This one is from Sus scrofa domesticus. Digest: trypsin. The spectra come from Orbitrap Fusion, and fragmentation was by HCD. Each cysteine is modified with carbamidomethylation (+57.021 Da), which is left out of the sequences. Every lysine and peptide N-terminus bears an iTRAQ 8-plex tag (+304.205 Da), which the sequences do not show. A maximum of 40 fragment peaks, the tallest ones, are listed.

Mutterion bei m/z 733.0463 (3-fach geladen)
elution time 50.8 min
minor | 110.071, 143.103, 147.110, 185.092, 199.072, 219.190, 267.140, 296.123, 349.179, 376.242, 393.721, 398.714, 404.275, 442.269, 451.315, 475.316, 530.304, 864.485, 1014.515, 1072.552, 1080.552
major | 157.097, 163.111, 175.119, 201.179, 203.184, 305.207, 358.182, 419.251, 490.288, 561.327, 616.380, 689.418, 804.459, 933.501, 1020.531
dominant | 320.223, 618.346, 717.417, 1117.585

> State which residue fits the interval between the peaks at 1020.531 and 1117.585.
Observed difference: 97.054. Matching residue: proline (P). Residue mass: 97.053.

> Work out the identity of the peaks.
b4: 618.35
b5: 717.42
y11: 1117.59
y8: 804.46
y1: 175.12
y9: 933.50
b2: 490.29
b3: 561.33
b1: 419.25
y10: 1020.53
y6: 616.38
a5: 689.42
internal GV: 157.10
internal PS: 185.09
b8: 1080.55
b6: 864.49
y8-18^2: 393.72

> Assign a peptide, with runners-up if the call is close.
NAAGVFSEPSESTGAITVR
Probability correct: 0.98

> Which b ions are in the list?
b1, b2, b3, b4, b5, b6 and b8.

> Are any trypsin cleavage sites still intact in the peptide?
Zero.

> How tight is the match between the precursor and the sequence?
m/z calculated: 733.0516. Resulting error: -7.2 ppm.